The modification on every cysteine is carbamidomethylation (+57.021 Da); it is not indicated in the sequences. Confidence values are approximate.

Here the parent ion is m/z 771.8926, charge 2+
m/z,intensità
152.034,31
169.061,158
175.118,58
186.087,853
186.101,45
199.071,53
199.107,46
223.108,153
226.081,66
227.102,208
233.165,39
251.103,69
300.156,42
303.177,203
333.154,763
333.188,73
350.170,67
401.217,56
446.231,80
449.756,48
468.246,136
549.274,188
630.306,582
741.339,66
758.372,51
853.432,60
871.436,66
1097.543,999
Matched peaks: y10 at 1097.54; b2 at 186.09; b3 at 333.15; y6 at 630.31; int(PE) at 227.10; y10^2 at 549.27; b2-NH3 at 169.06; int(PELQ) at 468.25; y7-NH3 at 741.34; y8-H2O at 853.43; y7 at 758.37; int(PE-CO) at 199.11
Peptide: GQFLPELQPEAGEK
Probability: 90%
Competing matches: nothing close
Formula: C69H107N17O23
Matched intensity: 78%
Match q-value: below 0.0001
Taxon: Pseudomonas aeruginosa
Measured neutral mass: 1541.771 Da
Residues whose order the peaks leave open: G1-Q2, P5-L7, P9-K14

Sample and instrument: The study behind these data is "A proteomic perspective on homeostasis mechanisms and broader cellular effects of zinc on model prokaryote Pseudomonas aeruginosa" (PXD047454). The sample analysed here came from Pseudomonas aeruginosa PAO1. Protease used: trypsin. The spectra were recorded on Q Exactive.